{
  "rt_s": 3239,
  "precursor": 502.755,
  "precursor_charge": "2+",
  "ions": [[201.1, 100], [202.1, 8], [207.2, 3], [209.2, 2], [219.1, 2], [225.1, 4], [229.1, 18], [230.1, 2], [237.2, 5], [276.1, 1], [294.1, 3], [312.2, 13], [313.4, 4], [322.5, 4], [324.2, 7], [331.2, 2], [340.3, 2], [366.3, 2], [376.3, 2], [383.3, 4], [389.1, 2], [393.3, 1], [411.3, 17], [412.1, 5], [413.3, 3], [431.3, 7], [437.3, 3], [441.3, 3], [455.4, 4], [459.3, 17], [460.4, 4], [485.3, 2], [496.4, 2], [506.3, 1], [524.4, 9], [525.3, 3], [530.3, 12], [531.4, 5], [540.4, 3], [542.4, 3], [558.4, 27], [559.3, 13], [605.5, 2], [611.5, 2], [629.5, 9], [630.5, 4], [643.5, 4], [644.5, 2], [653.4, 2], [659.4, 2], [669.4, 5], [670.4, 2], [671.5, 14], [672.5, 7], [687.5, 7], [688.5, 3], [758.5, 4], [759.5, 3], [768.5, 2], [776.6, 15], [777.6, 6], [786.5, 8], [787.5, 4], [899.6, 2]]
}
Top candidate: DLFSSHVLS (prob. 0.99)
Molecular formula: C45H69N11O15; Theoretical neutral mass: 1003.4975 Da; Share of listed intensity explained: 48%; Observed mass: 1003.495 Da; Residues whose order the peaks leave open: D1-L2
Fragment matches:
201.1,a2
229.1,b2
376.3,b3
455.4,y4
524.4,y5-H2O
525.3,y5-H2O 13C
542.4,y5
611.5,y6-H2O
629.5,y6
630.5,y6 13C
659.4,a6
669.4,b6-H2O
670.4,b6-H2O 13C
687.5,b6
688.5,b6 13C
768.5,b7-H2O
776.6,y7
777.6,y7 13C
786.5,b7
787.5,b7 13C
899.6,b8

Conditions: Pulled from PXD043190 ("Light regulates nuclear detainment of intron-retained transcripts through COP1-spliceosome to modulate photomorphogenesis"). The origin of the sample is Arabidopsis thaliana. Experimental condition: genotype: DCS4 overexpression (Flag tag); treatment: immunoprecipitation bait DCS4 (Flag tag). Proteolysis: trypsin. Instrument: Orbitrap Fusion (fragmentation by HCD). Low-resolution MS/MS; allow 0.5 m/z on fragment masses.